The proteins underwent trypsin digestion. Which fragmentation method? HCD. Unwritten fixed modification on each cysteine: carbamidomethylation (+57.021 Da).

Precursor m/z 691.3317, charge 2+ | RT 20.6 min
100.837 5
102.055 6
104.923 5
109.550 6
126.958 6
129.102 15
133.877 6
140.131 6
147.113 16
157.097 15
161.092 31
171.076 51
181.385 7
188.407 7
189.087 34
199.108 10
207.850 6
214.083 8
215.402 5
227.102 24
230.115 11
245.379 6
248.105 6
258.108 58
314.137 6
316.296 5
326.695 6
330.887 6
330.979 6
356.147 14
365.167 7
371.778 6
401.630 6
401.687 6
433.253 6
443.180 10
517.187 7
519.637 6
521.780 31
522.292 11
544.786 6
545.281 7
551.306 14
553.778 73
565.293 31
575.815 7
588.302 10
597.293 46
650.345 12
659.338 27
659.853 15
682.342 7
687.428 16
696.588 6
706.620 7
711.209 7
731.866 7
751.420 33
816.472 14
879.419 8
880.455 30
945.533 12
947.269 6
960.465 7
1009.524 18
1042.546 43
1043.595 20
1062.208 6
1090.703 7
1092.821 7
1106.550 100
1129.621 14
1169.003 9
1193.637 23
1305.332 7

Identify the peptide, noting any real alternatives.
1. TSSPEESIRM[+15.9949]TK [very strong]

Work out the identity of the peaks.
y1+ = 147.113, y6+ = 751.420, y7+ = 880.455, y9+ = 1106.550, y9++ = 553.778, y10++ = 597.293, b2+ = 189.087, y1-H2O+ = 129.102, y9-CH4SO+ = 1042.546, y9-CH4SO++ = 521.780, y10-CH4SO++ = 565.293, b2-H2O+ = 171.076, b3-H2O+ = 258.108, a2+ = 161.092, precursor-CH4SO++ = 659.338, PE-CO internal = 199.108, PE internal = 227.102, SPE internal = 314.137, PEE internal = 356.147, SPEE internal = 443.180, E immonium = 102.055